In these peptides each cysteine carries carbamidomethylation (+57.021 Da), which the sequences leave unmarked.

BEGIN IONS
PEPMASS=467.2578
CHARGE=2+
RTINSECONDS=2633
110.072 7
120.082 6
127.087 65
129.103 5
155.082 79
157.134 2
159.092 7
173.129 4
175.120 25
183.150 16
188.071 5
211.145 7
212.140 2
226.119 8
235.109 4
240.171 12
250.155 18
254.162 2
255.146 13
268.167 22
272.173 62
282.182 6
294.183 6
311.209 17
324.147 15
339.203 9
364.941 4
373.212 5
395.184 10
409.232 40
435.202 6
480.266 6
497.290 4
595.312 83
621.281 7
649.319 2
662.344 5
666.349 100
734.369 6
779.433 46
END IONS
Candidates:
1. GPLAWHPR [confident, 99%]
Modifications: none | Formula: C44H64N14O9 | Calculated mass: 932.4981 Da | Share of listed intensity explained: 89% | Protein match: NAD-dependent protein deacetylase sirtuin-3, mitochondrial (SIRT3, Q9NTG7) | Protein positions: 349-356 | Organism: Homo sapiens | Precursor neutral mass: 932.501 Da
Assignments: y1 175.120; y2 272.173; y3 409.232; y4 595.312; y5 666.349; y6 779.433; b2 155.082; b3 268.167; b4 339.203; b6 662.344; y2-H2O 254.162; y2-NH3 255.146; y5-NH3 649.319; b3-H2O 250.155; a2 127.087; a3 240.171; a4 311.209; PL-CO internal 183.150; PL internal 211.145; PLA internal 282.182; WH internal 324.147; AWH internal 395.184; imm H 110.072; imm W 159.092

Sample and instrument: The biological material was derived from Homo sapiens. The peptide ions were fragmented by HCD.